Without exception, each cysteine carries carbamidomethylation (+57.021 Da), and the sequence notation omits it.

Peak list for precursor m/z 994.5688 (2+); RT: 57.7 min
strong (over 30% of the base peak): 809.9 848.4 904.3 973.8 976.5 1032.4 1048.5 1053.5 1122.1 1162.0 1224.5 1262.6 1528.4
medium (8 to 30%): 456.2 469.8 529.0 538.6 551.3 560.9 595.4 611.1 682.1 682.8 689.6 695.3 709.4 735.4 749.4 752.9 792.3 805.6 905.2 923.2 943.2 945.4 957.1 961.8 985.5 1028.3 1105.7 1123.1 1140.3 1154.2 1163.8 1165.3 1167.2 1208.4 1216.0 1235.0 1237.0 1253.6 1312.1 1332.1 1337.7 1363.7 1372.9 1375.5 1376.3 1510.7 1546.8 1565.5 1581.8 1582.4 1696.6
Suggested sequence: LNTLGNLTLSILQFADVR
Estimated confidence: almost certain, 99%
Mods: none
Chemical formula: C89H150N24O27
Calculated mass: 1987.1102 Da
Error: +6.4 ppm
Intensity explained: 23%
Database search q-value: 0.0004
Residues whose order the peaks leave open: L1-L4, G5-N6, T8-L9, S10-I11, Q13-R18
Matched peaks:
ion	m/z
b6-H2O	595.4
b7-NH3	709.4
y6	735.4
y7	848.4
prec-H2O++	985.5
y9	1048.5
b12	1253.6
y11	1262.6
b13-H2O	1363.7
y12	1375.5
y12 M+1	1376.3
b14-H2O	1510.7
y14	1546.8
b15-H2O	1581.8

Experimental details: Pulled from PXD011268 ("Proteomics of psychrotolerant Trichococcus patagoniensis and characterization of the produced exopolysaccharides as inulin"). The biological material was derived from Trichococcus patagoniensis. The sample: strain: DSM 18806T; material: cells; treatment: growth at 30 °C; extract: French press lysate, in-gel tryptic digest; fraction: gel slice a. The digestion used trypsin. Fragmentation: CID; instrument: LTQ Orbitrap. Low-resolution MS/MS; allow 0.5 m/z on fragment masses.